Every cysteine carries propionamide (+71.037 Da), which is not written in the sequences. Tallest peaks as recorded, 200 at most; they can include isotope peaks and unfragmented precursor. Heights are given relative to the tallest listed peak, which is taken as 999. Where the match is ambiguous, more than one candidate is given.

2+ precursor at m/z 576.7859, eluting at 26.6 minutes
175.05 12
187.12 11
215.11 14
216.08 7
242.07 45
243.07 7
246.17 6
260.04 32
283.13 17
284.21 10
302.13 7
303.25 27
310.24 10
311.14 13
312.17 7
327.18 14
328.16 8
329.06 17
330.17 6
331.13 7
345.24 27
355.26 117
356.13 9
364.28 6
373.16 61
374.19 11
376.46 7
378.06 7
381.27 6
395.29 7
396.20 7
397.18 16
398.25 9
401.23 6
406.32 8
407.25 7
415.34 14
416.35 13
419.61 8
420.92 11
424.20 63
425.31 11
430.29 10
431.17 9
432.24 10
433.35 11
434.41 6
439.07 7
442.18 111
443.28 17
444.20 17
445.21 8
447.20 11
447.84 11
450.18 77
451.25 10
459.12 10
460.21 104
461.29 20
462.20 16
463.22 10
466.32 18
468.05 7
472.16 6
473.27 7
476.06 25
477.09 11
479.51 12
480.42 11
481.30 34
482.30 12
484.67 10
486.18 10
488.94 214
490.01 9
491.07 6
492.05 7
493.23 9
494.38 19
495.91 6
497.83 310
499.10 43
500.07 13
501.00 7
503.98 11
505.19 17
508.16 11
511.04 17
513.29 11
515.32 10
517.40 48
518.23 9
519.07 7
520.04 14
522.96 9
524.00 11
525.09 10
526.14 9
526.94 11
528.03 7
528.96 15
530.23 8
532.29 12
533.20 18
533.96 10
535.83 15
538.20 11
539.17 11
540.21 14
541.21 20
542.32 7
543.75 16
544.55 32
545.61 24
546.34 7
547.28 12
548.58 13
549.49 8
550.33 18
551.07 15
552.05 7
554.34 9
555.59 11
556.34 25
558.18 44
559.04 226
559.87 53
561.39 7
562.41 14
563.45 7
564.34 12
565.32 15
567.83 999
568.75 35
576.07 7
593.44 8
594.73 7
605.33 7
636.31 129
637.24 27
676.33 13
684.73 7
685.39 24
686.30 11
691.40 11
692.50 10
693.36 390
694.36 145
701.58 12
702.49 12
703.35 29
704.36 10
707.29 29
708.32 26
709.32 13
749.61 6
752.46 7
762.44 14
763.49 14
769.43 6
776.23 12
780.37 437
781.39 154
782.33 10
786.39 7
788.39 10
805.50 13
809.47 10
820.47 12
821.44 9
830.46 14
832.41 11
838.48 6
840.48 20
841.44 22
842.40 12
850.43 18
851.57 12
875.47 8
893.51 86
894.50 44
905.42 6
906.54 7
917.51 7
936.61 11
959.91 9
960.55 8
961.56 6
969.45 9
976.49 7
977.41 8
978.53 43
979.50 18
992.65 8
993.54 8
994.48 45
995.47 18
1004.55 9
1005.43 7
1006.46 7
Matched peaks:
mz,ion
242.07,b3-H2O
260.04,b3
303.25,y2
345.24,a4
355.26,b4-H2O
356.13,b4-H2O+i
373.16,b4
374.19,b4+i
442.18,b5-H2O
443.28,b5-H2O+i
450.18,y3
451.25,y3+i
460.21,b5
461.29,b5+i
488.94,y9-H2O(2+)
497.83,y9(2+)
517.40,b6
518.23,b6+i
556.34,b7-H2O
567.83,precursor-H2O(2+)
636.31,y5
637.24,y5+i
685.39,b8-H2O
686.30,b8-H2O+i
693.36,y6
694.36,y6+i
703.35,b8
704.36,b8+i
780.37,y7
781.39,y7+i
893.51,y8
894.50,y8+i
978.53,b10
979.50,b10+i
994.48,y9
995.47,y9+i
Likeliest peptide: SATLSGGEFQR
Match confidence: 99%
Mods: none
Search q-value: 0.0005
Precursor neutral mass: 1151.557 Da
Order taken from the database: S1-A2, G7-E8

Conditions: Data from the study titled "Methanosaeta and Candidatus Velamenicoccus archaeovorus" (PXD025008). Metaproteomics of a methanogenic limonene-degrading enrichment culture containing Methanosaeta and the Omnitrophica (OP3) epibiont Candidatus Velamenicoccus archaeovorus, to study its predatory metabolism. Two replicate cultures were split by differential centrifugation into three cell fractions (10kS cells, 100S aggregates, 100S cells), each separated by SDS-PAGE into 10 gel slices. Conditions of this sample: run type: fraction series; organism: Methanosaeta and Candidatus Velamenicoccus archaeovorus (enrichment culture); material: cells; medium: methanogenic medium with limonene as carbon source; fraction: gel slice 01. enzyme=trypsin. The instrument in this experiment was LTQ Orbitrap Velos; ions were fragmented by CID. Fragment tolerance: 0.5 m/z.